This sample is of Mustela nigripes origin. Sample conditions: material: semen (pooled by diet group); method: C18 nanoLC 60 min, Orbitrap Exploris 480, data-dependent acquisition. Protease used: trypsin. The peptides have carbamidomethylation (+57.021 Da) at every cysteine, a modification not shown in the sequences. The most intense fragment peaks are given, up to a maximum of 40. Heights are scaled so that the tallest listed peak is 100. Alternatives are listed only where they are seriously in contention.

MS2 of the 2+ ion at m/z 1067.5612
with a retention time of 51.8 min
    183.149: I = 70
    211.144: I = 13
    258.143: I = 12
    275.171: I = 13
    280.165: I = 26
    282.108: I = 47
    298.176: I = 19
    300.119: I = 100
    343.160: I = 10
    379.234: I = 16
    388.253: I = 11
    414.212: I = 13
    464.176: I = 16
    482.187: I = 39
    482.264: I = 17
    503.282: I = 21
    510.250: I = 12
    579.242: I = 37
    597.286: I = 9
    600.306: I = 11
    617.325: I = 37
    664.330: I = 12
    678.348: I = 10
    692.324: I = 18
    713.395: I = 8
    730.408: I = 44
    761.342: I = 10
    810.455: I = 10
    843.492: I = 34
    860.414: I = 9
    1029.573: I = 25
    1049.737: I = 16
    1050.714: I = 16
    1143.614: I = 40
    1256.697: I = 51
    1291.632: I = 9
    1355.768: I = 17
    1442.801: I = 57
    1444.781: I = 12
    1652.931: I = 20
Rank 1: [-17.0265]-QAPSDPISVLNWLLNDLQK (prob. 0.99)
PTMs: cyclisation to pyroglutamate on the N-terminus
Chemical formula: C97H152N24O30
Bonds covered: 13 of 18
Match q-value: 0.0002
Source protein: A-kinase anchor protein 4 (AKAP4, A0A8U0MUB6)
Location: 93-111
Precursor neutral mass: 2133.108 Da
Residues the ladder does not order: Q1-D5, Q18-K19
Annotated peaks: 300.119 PSD internal, 183.149 PI-CO internal, 1442.801 y(12), 1256.697 y(10), 282.108 PSD-H2O internal, 730.408 y(6), 1143.614 y(9), 482.187 b(5), 579.242 b(6), 617.325 y(5), 843.492 y(7), 280.165 PIS-H2O internal, 1029.573 y(8), 503.282 y(4), 1652.931 y(14), 298.176 PIS internal, 692.324 b(7), 1355.768 y(11), 464.176 b(5)-H2O, 275.171 y(2), 414.212 LNW internal, 211.144 PI internal, 664.330 a(7), 258.143 y(2)-NH3, 388.253 y(3), 761.342 b(8)-H2O, 343.160 LND internal, 1291.632 b(12), 860.414 b(9)-H2O, 597.286 PSDPIS internal